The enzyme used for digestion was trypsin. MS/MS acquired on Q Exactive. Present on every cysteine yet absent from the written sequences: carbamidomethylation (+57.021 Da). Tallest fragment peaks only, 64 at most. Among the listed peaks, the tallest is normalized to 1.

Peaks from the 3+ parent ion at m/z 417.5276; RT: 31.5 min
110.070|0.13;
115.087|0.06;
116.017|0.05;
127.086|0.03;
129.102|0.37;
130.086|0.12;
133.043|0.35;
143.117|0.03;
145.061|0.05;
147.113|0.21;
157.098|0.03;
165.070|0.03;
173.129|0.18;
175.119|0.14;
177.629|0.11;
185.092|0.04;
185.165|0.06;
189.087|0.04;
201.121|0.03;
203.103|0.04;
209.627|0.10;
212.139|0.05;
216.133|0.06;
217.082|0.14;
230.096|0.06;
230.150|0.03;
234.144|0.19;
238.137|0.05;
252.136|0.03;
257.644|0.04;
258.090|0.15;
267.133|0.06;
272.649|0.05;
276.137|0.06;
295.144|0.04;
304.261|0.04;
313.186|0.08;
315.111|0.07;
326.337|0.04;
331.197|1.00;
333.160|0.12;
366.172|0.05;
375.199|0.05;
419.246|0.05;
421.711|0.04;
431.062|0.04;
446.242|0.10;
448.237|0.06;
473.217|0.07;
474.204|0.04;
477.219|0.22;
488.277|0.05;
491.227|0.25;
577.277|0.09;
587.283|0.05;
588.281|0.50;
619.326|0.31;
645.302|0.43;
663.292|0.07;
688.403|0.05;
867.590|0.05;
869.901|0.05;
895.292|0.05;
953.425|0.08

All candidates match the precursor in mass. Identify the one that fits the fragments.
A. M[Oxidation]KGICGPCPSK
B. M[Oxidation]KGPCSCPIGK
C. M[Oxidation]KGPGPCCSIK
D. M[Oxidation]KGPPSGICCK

Pick A, M[Oxidation]KGICGPCPSK. For the b and y ions, the match counts are 10 for A, 3 for B, 3 for C and 3 for D.

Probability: 99%
What each peak is: y1 +K (147.11), y2 +S (234.14), y3 +P (331.20), y4 +C (491.23), y5 +P (588.28), y6 +G (645.30), b2 +M[Oxidation]K (276.14), b3 +G (333.16), b4 +I (446.24), b6 +CG (663.29), y1-H2O (129.10), y1-NH3 (130.09), y2-H2O (216.13), y3-H2O (313.19), y3-H2O(2+) (157.10), y4-H2O (473.22), y4-NH3 (474.20), b2-CH4SO (212.14), b9-CH4SO (953.43), internal PS (185.09), internal PC-CO (230.10), internal PC (258.09), internal CGP (315.11), imm. C(cam) (133.04)